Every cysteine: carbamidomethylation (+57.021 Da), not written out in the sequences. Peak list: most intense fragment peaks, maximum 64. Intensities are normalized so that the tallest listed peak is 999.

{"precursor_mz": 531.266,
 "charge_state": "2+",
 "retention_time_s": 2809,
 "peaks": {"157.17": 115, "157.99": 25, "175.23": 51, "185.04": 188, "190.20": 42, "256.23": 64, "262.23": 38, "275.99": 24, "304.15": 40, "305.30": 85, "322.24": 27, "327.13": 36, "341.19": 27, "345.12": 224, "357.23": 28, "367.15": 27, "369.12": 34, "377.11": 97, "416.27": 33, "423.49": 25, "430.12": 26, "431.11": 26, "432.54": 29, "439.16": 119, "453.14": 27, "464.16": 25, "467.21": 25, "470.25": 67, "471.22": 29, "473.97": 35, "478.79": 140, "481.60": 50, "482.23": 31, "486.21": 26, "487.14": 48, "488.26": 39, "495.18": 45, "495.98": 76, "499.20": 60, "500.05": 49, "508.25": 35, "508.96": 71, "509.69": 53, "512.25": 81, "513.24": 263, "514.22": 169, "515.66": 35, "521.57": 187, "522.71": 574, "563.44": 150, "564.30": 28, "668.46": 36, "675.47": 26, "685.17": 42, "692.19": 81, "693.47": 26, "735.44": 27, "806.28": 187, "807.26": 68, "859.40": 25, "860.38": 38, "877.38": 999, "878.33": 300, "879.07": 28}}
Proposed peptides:
1. AIANEWTEK - 0.99
Monoisotopic mass: 1060.5189 Da | Intensity explained: 43% | Bond coverage: 6 of 8 | From protein: Probable nitronate monooxygenase (HNR31_000911, A0A7V9Z508) | Location: 239-247 | Neutral mass: 1060.517 Da
Peak labels: 877.38 -> y7+; 878.33 -> y7+ iso1; 185.04 -> b2+; 806.28 -> y6+; 439.16 -> y7++; 157.17 -> a2+; 377.11 -> y3+; 692.19 -> y5+; 807.26 -> y6+ iso1; 256.23 -> b3+; 499.20 -> b5+; 685.17 -> b6+; 860.38 -> y7-NH3+; 482.23 -> b5-NH3+; 859.40 -> y7-H2O+; 275.99 -> y2+

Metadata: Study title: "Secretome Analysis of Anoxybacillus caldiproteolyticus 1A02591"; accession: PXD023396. In terms of species, the sample is from Thermaerobacillus caldiproteolyticus. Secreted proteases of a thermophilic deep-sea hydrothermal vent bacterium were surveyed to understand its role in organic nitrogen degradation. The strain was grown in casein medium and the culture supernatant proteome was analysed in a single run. Sample details: strain: 1A02591; material: culture supernatant (secretome); medium: casein medium (0.3% casein, 0.2% yeast extract, artificial seawater, pH 7.5); time: 12 h growth at 55°C; extract: TCA/acetone precipitated proteins, trypsin digest; genome: JAEILW000000000. The digesting enzyme was trypsin. Which instrument and fragmentation? LTQ Orbitrap Elite and CID. Expect fragment mass errors of up to 0.5 m/z.